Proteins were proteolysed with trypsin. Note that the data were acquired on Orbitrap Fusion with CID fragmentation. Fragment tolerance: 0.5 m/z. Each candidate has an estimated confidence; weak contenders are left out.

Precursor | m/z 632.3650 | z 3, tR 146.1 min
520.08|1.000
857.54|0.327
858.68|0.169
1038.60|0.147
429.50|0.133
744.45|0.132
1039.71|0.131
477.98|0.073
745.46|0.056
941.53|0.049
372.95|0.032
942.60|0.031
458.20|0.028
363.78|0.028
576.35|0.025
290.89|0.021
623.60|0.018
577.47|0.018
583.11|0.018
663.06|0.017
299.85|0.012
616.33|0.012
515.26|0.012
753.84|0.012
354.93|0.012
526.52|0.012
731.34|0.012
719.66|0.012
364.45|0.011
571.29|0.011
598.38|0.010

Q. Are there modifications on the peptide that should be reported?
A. Yes, a TMT 6/10/11-plex tag on the N-terminus and carbamidomethylation on C10.

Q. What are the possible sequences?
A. (tmt)-LATTQLPPLC(cam)LPWR
Probability correct: 99%
Other contenders: none close

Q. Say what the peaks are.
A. 372.95 is b5++, 429.50 is b6++, 458.20 is y3, 477.98 is b7++, 520.08 is y8++, 576.35 is y9++, 744.45 is b5, 745.46 is b5 isotope, 857.54 is b6, 858.68 is b6 isotope, 941.53 is y7, 942.60 is y7 isotope, 1038.60 is y8

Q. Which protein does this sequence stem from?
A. Man1/Src1-like C-terminal domain-containing protein (PAPYR_8339, A0ABQ8UGJ0), residues 410 to 423.

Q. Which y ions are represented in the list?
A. y3, y7, y8 and y9.

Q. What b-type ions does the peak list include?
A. b5, b6 and b7.